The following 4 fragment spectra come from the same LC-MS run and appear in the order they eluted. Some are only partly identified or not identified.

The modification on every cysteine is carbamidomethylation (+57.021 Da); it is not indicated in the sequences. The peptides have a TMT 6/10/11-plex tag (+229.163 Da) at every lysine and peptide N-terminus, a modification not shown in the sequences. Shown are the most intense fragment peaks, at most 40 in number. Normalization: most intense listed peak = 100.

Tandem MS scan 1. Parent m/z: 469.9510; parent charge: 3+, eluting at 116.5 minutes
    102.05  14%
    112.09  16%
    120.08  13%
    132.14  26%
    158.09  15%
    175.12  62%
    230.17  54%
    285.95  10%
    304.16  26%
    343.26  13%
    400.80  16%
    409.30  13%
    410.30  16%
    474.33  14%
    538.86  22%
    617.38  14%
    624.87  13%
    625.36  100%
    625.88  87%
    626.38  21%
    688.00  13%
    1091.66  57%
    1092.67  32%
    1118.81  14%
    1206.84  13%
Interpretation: TKRQSSSR
Confidence: outside chance
Peak labels: y1 (175.12), b7²⁺ (617.38), y1-NH3 (158.09)

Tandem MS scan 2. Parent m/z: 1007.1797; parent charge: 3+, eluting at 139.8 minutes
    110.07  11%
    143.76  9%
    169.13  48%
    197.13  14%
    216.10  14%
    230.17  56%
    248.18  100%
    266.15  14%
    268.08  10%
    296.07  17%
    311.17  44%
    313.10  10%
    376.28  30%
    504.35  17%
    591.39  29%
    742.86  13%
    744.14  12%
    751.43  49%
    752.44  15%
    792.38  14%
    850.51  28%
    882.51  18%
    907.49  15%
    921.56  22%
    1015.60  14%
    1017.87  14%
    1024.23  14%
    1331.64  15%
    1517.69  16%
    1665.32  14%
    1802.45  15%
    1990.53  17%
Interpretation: not identified

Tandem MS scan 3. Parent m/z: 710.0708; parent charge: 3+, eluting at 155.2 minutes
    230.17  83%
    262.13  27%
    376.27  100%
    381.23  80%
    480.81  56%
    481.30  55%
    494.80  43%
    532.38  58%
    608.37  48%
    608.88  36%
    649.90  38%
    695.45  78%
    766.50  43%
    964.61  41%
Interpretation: FRLDNLLNM[Oxidation]AYGVK
Confidence: secure
Chemical formula: C91[13C]8H160N22[15N]2O25S; Residues the ladder does not order: F1-D4, N5-L6, L7-N8, G12-V13
Peak labels: y1 (376.27), y3 (532.38), y4 (695.45), y5 (766.50), b4²⁺ (381.23), b6²⁺ (494.80), b8²⁺ (608.37)

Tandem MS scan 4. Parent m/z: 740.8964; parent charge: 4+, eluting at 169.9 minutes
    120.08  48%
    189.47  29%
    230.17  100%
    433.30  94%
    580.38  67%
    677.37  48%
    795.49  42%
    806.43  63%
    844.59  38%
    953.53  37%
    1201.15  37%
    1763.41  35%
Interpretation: NFGEEVDDGNLKELFSQFGK
Confidence: probable
Chemical formula: C125[13C]12H209N28[15N]3O41; From protein: Polyadenylate-binding protein (Pabpc4, Q6PHQ9); Residues the ladder does not order: N1-E4, V6-E13, L14-F15, S16-Q17, G19-K20
Peak labels: y2 (433.30), y3 (580.38), y5 (795.49), b4 (677.37), b5 (806.43), b13²⁺ (953.53), imm. F (120.08)

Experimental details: Organism: Mus musculus. Recorded for this sample: strain: FVB; material: embryo lysate; time: embryonic day 11.5; extract: 4xS1m aptamer RNA pulldown, RNase A eluate. The peptides result from digestion with trypsin. Precursors were fragmented using HCD; instrument: LTQ Orbitrap Elite. The fragment scans are low resolution (about ±0.5 m/z).